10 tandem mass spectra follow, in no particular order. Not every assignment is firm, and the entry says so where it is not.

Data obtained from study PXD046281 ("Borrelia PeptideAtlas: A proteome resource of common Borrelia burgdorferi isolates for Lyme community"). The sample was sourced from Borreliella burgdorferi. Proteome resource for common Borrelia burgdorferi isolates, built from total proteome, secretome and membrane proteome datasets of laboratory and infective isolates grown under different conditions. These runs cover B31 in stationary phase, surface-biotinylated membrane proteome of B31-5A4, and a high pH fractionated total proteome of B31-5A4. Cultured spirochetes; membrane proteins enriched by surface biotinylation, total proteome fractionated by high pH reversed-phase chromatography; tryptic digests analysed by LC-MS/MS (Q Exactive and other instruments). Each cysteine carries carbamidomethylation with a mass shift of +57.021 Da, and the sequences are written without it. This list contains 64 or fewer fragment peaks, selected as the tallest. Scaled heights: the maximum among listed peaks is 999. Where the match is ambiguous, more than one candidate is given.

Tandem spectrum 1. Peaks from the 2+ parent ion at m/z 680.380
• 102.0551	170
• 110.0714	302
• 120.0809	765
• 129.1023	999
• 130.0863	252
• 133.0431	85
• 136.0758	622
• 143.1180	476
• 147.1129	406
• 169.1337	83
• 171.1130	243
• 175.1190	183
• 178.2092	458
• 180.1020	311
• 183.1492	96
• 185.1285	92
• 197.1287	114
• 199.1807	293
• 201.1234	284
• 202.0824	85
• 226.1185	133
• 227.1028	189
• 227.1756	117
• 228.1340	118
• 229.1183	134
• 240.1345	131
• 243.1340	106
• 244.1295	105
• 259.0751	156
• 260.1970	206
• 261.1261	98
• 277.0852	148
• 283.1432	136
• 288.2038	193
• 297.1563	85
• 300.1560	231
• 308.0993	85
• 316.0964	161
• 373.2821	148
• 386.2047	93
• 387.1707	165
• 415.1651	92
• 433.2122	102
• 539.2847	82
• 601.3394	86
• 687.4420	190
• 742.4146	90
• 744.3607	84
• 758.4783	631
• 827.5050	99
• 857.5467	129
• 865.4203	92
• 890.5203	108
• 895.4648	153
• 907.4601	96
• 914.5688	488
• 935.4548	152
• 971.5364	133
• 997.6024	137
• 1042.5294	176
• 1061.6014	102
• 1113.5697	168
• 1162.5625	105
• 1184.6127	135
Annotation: no assignments
Best hit: not identified
Neutral mass: 1358.745 Da

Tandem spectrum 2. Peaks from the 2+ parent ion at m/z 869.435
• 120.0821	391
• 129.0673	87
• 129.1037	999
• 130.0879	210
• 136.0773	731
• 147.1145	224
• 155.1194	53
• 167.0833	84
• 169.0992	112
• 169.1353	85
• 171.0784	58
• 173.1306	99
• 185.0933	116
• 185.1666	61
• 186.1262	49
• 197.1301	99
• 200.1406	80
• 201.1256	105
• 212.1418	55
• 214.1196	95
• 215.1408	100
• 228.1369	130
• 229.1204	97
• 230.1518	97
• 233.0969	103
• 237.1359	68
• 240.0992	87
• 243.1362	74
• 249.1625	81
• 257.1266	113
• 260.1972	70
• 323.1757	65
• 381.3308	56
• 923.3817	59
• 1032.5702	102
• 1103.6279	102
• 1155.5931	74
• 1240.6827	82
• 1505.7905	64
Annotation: no assignments
Best hit: none found
Neutral mass: 1736.855 Da

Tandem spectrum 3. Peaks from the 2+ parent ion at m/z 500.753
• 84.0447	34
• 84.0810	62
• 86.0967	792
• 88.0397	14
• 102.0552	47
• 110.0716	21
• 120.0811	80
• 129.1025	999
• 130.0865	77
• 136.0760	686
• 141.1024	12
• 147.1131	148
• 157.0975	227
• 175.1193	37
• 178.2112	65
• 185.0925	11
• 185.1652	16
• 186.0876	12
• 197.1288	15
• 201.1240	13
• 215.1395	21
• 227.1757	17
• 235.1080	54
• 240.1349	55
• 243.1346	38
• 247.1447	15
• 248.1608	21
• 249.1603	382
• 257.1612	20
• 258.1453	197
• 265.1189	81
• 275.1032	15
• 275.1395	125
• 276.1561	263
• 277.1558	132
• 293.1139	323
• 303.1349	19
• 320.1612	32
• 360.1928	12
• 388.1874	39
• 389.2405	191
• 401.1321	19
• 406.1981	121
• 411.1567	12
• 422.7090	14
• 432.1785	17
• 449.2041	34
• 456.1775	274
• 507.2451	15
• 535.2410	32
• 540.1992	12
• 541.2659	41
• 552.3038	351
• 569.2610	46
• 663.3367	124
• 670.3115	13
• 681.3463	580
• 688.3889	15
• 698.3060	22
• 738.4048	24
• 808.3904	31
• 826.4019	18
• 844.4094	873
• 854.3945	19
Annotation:
immonium E-H2O 84.0447
immonium K-NH3 84.0810
immonium L/I 86.0967
immonium E 102.0552
y1-H2O+ 129.1025
y1-NH3+ 130.0865
immonium Y 136.0760
y1+ 147.1131
internal-IE-CO 215.1395
internal-IE 243.1346
internal-YI-CO 249.1603
y2-H2O+ 258.1453
internal-YE-CO 265.1189
internal-YE-H2O 275.1032
y2+ 276.1561
internal-YI 277.1558
internal-YE 293.1139
internal-EYI-H2O 388.1874
y3+ 389.2405
internal-EYI 406.1981
y6++ 422.7090
internal-YEY 456.1775
internal-EYIE 535.2410
y4+ 552.3038
internal-YEYI 569.2610
y5-H2O+ 663.3367
y5+ 681.3463
y6-H2O+ 826.4019
y6+ 844.4094
Best hit: (+42.01)-LYEYIEK picked at isotope +1
Est. probability: 90%
Formula: C48H70N8O15
Explained intensity: 86%
Neutral mass: 999.491 Da (M+1 peak)
Residues the ladder does not order: none

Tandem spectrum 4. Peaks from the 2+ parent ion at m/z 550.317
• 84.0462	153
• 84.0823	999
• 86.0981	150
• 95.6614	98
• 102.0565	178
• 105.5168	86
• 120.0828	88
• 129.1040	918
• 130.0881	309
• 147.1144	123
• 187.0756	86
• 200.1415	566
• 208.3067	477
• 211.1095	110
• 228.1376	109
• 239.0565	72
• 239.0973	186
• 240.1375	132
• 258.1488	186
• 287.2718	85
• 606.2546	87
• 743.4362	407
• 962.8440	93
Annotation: no assignments
Best hit: unidentified
Neutral mass: 1098.619 Da

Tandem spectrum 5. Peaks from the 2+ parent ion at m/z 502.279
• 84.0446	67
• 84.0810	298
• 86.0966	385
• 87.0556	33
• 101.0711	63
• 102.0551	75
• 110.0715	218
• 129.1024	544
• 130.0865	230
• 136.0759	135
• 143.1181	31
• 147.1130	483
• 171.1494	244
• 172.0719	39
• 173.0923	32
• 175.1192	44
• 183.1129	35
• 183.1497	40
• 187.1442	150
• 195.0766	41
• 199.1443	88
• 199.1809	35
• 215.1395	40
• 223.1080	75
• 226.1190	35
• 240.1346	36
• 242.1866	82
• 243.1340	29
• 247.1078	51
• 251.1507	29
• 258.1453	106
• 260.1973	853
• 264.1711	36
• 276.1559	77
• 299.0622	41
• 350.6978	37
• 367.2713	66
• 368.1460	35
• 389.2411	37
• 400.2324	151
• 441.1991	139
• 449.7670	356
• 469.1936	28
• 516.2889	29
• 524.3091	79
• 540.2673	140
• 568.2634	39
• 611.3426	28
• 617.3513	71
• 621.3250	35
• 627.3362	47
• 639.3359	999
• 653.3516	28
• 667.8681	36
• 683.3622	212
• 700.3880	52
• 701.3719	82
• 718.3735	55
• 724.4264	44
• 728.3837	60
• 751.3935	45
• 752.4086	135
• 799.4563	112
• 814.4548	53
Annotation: no assignments
Best hit: unknown
Neutral mass: 1002.543 Da

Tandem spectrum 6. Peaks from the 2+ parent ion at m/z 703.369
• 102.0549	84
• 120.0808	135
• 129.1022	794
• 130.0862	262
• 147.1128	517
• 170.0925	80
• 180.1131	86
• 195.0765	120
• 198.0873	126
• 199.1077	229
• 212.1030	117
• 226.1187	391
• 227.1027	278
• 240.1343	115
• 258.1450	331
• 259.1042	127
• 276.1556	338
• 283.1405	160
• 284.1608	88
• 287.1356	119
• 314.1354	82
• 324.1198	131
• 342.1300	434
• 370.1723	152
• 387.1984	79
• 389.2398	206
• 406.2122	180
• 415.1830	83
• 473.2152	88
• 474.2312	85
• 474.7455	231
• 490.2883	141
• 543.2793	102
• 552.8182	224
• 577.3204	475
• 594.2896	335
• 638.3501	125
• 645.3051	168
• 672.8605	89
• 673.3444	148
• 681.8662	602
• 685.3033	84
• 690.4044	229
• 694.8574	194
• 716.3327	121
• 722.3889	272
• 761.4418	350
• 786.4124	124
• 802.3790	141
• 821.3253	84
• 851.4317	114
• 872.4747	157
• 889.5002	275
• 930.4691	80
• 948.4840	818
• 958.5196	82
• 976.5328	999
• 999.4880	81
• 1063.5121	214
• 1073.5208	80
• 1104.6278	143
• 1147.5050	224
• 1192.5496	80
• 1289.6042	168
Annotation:
a1+ 102.0549
y1-H2O+ 129.1022
y1-NH3+ 130.0862
y1+ 147.1128
y2-H2O+ 258.1450
y2+ 276.1556
internal-SQA 287.1356
internal-GNKS 387.1984
y3+ 389.2398
y4+ 490.2883
y10++ 552.8182
y5+ 577.3204
y12++ 638.3501
y6+ 690.4044
y7+ 761.4418
y8-NH3+ 872.4747
y8+ 889.5002
y9-H2O+ 958.5196
y9+ 976.5328
y10+ 1104.6278
Best hit: (+42.01)-SGNKSQAISTLEK picked at isotope +1
Est. probability: 50%
Other contenders: (+42.01)-SGN(+0.98)KSQAISTLEK (40%)
The 1 Da shift has two readings: isotope or deamidation.
Neutral mass: 1404.723 Da (M+1 peak)

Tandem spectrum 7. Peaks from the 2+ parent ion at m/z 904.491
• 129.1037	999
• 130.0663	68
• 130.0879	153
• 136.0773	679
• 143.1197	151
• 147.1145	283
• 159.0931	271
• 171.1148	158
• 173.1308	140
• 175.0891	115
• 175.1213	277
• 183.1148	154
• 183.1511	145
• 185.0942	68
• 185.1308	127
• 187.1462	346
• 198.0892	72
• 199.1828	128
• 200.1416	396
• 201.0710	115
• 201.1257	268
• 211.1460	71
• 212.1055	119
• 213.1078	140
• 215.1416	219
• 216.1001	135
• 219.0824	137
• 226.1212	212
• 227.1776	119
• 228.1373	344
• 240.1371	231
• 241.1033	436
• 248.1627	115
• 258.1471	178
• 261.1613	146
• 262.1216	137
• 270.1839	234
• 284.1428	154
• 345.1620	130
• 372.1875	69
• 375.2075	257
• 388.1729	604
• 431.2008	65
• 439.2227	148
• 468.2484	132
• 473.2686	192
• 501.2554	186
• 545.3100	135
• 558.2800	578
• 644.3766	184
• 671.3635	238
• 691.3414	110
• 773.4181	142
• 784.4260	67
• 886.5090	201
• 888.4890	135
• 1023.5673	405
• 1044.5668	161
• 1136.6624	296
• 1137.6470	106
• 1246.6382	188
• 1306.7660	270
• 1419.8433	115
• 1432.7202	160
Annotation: no assignments
Best hit: no peptide assigned
Neutral mass: 1806.967 Da

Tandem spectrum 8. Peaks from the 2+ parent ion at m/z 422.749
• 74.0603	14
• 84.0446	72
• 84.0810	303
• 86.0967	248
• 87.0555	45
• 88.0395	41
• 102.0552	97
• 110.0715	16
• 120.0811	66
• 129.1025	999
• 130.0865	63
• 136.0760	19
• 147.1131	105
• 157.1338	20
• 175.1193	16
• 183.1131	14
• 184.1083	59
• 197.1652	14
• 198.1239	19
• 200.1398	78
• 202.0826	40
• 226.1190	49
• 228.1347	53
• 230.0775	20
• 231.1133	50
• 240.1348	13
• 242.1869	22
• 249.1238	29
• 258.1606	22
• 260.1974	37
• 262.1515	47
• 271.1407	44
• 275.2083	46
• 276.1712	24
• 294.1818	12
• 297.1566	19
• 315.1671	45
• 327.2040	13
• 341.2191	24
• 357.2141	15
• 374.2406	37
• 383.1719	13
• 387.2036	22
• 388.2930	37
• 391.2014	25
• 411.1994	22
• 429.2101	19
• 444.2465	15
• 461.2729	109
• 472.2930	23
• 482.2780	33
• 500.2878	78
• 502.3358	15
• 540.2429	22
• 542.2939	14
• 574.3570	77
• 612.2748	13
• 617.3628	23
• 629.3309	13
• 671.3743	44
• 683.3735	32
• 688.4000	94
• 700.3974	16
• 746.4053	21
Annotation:
immonium K-NH3 84.0810
immonium L/I 86.0967
a1+ 87.0555
y1-H2O+ 129.1025
y1-NH3+ 130.0865
y1+ 147.1131
a2+ 200.1398
b2+ 228.1347
y2+ 275.2083
a3+ 315.1671
y6-NH3++ 357.2141
y3+ 388.2930
y4+ 502.3358
y5+ 617.3628
Best hit: NIN(+0.98)NLKK
Est. probability: 90%
Other contenders: NINN(+0.98)LKK (10%)
The fragments leave the site open.
Formula: C36H65N11O12
Explained intensity: 55%
Neutral mass: 843.483 Da
Residues the ladder does not order: N1-I2

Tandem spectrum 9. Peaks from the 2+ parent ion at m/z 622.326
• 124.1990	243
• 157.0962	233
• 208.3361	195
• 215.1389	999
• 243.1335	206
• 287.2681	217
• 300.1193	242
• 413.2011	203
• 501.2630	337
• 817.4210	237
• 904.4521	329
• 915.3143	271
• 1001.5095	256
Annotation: no assignments
Best hit: unassigned
Neutral mass: 1242.637 Da

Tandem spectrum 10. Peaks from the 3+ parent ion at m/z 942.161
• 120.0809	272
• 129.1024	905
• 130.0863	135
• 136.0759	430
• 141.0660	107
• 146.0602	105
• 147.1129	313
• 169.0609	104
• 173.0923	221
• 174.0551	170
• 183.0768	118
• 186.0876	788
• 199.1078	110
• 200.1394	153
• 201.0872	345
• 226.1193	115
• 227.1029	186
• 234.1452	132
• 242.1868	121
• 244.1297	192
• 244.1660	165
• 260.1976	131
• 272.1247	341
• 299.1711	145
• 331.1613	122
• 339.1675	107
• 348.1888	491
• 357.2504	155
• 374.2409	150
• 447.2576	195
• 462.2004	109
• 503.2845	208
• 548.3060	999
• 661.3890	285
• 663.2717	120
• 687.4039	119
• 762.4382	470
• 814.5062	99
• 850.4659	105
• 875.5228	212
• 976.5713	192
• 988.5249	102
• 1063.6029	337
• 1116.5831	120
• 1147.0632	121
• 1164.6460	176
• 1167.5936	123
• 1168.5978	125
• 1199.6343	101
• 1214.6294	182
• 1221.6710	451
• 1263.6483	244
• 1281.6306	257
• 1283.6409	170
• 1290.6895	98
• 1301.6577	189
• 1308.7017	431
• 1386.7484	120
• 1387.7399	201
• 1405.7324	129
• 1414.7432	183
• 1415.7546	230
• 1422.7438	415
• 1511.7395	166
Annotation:
immonium F 120.0809
y1-H2O+ 129.1024
y1-NH3+ 130.0863
immonium Y 136.0759
y1+ 147.1129
b2-NH3+ 169.0609
b2+ 186.0876
y2-H2O+ 242.1868
y2+ 260.1976
b3+ 299.1711
b4-NH3+ 339.1675
internal-YAI 348.1888
y3+ 374.2409
y4+ 503.2845
y6+ 687.4039
y7+ 850.4659
y19-H2O++ 1116.5831
y10+ 1167.5936
y10+ iso1 1168.5978
b11+ 1214.6294
y11+ 1281.6306
b12-H2O+ 1283.6409
b12+ 1301.6577
a13+ 1386.7484
a13+ iso1 1387.7399
b13+ 1414.7432
b13+ iso1 1415.7546
Best hit: ANLGAFQNRLESIKNSTEYAIENLK picked at isotope +1
Est. probability: 90%
Formula: C123H199N35O41
Explained intensity: 44%
Neutral mass: 2823.461 Da (M+1 peak)
Residues the ladder does not order: A1-N2, G4-E11, S16-E18, A20-I21